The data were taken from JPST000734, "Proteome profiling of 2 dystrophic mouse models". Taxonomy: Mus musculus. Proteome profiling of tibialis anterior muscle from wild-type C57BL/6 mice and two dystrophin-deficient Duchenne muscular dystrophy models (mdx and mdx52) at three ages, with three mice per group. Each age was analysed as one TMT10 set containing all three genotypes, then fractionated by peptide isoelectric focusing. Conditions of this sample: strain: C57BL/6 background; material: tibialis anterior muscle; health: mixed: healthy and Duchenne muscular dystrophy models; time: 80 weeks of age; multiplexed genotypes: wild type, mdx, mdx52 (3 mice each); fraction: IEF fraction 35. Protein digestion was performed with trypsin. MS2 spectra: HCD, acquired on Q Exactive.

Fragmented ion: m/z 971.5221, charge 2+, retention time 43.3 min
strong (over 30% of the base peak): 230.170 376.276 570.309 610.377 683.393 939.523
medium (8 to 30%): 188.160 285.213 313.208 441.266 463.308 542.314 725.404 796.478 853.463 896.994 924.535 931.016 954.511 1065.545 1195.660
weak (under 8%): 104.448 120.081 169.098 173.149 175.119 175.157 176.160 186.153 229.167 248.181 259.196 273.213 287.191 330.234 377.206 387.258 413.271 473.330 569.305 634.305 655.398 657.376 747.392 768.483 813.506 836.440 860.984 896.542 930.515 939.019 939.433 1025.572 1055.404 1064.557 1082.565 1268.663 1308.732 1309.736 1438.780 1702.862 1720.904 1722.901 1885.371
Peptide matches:
* [+229.1629]-M[+15.9949]QELLQTQDFSK[+229.1629] 99%
Modified residues: a TMT 6/10/11-plex tag on the N-terminus, oxidation on M1 and a TMT 6/10/11-plex tag on K12
Theoretical neutral mass: 1941.0283 Da
Backbone bonds with an ion: 10 of 11
Protein match: EH domain-containing protein 1 (Ehd1, Q9WVK4)
Residues: 359-370
Organism: Mus musculus
Neutral mass: 1941.030 Da
Order not shown by the fragments: Q2-E3
Identified fragments: 120.081 -> imm(F); 230.170 -> tag ion; 376.276 -> y1; 377.206 -> b1; 441.266 -> b2-CH4SO; 463.308 -> y2; 570.309 -> b3-CH4SO; 610.377 -> y3; 634.305 -> b3; 683.393 -> b4-CH4SO; 725.404 -> y4; 747.392 -> b4; 796.478 -> b5-CH4SO; 836.440 -> y5-NH3; 853.463 -> y5; 924.535 -> b6-CH4SO; 939.523 -> precursor-CH4SO 2+; 954.511 -> y6; 1064.557 -> y7-H2O; 1065.545 -> y7-NH3; 1082.565 -> y7; 1195.660 -> y8; 1268.663 -> b9-CH4SO; 1308.732 -> y9; 1309.736 -> y9 isotope